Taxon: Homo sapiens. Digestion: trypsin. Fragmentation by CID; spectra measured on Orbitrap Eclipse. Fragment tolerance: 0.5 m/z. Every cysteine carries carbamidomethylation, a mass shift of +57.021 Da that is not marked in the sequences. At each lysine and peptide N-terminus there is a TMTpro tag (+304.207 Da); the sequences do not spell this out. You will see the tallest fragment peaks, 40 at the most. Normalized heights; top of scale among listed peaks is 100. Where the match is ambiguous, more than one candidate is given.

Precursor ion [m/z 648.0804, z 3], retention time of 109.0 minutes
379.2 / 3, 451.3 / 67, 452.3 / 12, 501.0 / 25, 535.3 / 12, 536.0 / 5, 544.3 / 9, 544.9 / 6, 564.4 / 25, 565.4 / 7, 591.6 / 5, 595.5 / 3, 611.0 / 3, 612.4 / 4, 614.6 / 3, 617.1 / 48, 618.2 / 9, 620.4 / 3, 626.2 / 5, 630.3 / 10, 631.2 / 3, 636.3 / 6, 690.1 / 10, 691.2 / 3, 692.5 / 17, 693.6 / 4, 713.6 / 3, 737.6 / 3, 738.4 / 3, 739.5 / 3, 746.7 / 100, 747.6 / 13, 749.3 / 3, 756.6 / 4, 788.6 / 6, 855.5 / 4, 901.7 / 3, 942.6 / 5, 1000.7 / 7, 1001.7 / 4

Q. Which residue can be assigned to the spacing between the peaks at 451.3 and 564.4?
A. They sit 113.1 apart, and that matches leucine or isoleucine (L/I) (residue mass 113.1).

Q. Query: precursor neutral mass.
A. Computed: 1941.219 Da. Method: (m/z − 1.00728) × 3.

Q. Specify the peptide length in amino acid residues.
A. 12 amino acid residues.

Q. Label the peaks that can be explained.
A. 451.3 [y1 +K], 564.4 [y2 +I], 692.5 [y3 +Q], 855.5 [y4 +Y], 942.6 [y5 +S], 788.6 [b5], 901.7 [b6 +L], 1000.7 [b7 +V], 501.0 [b7^2+], 544.3 [b8^2+ +S], 690.1 [b10^2+ +YQ], 746.7 [b11^2+ +I], 535.3 [b8-18^2+], 617.1 [b9-18^2+], 452.3 [y1 isotope], 565.4 [y2 isotope], 693.6 [y3 isotope], 1001.7 [b7 isotope]

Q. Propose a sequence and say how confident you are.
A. TVLGILVSYQIK
Probability correct: 99%

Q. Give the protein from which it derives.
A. S-arrestin (SAG, P10523), residues 323 to 334.

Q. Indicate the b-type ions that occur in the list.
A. b5, b6, b7, b8, b10 and b11.

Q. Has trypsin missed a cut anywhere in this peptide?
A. There are none.

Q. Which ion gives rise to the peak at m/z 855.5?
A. The signal at m/z 855.5 corresponds to y4, namely the last 4 residues (YQIK), charge 1+.